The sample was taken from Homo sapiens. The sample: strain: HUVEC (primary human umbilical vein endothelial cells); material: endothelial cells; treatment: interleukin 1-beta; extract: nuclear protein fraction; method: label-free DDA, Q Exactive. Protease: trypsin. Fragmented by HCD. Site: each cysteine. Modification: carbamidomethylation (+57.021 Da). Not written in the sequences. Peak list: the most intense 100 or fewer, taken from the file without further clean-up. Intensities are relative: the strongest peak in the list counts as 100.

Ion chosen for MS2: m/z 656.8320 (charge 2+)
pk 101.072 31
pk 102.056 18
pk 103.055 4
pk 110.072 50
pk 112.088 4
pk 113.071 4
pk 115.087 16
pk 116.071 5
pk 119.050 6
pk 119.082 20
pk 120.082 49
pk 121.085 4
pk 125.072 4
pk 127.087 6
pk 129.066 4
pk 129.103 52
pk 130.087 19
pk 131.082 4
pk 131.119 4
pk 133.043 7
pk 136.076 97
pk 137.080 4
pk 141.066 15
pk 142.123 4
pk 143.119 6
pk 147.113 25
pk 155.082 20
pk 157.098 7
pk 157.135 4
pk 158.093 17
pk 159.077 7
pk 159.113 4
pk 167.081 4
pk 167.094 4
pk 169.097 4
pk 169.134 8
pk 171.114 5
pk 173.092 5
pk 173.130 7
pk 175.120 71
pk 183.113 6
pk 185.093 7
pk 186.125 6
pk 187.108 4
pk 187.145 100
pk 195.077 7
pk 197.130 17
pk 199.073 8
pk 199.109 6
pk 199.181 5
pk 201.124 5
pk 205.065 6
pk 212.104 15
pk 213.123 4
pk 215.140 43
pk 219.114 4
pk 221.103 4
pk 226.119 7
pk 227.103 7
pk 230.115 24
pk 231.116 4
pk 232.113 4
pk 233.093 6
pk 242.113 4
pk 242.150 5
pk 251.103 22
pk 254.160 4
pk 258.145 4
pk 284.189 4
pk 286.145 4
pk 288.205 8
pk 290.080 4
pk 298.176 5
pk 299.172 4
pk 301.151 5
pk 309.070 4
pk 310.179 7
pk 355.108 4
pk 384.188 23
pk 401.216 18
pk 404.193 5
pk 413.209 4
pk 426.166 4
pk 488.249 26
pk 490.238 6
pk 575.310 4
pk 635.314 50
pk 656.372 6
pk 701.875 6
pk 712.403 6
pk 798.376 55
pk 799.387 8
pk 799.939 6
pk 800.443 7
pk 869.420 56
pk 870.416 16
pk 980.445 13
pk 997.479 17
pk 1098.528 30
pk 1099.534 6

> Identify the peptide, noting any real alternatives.
TLTQAYFSPER (confident)

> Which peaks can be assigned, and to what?
mz,ion
101.072,Q immonium
102.056,E immonium
112.088,R-NH3 immonium
120.082,F immonium
121.085,F immonium 13C
136.076,Y immonium
137.080,Y immonium 13C
157.098,internal SP-CO
158.093,y1-NH3
167.081,internal SP-H2O
175.120,y1
185.093,internal SP
187.145,a2
197.130,b2-H2O
199.109,internal PE-CO
212.104,internal TQ-H2O
215.140,b2
227.103,internal PE
230.115,internal TQ
231.116,internal TQ 13C
298.176,b3-H2O
301.151,internal TQA
384.188,y3-NH3
401.216,y3
488.249,y4
490.238,y8-H2O 2+
635.314,y5
798.376,y6
799.387,y6 13C
869.420,y7
870.416,y7 13C
980.445,y8-NH3
997.479,y8
1098.528,y9
1099.534,y9 13C

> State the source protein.
Prolyl 3-hydroxylase 3 (P3H3, Q8IVL6), residues 544 to 554.